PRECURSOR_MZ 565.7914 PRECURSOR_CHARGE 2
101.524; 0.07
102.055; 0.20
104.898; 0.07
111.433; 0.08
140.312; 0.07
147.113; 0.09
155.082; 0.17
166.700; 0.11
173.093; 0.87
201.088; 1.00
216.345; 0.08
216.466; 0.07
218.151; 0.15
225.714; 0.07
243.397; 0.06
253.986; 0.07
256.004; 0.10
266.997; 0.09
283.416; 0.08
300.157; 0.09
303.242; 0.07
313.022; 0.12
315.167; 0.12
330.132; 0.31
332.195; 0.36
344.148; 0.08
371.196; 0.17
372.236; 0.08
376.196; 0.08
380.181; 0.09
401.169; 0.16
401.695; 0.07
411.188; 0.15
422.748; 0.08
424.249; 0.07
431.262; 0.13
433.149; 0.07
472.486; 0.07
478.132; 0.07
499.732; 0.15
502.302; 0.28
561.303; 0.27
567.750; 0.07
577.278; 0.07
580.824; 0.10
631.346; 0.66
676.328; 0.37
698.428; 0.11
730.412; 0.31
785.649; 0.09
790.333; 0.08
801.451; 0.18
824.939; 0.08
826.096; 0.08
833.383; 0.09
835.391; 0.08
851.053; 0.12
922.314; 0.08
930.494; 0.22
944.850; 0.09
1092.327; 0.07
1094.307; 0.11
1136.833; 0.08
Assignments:
147.113  y1
218.151  y2
332.195  y3
431.262  y4
502.302  y5
631.346  y6
730.412  y7
801.451  y8
930.494  y9
201.088  b2
330.132  b3
401.169  b4
315.167  y3-NH3
173.093  a2
300.157  internal EAV
371.196  internal AVEA
102.055  immonium E
Suggested sequence: AEEAVEAVNAK
Reliability: very high
Modifications: none | Precursor neutral mass: 1129.568 Da

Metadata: This one is from Homo sapiens. Tandem mass spectra were obtained by HCD.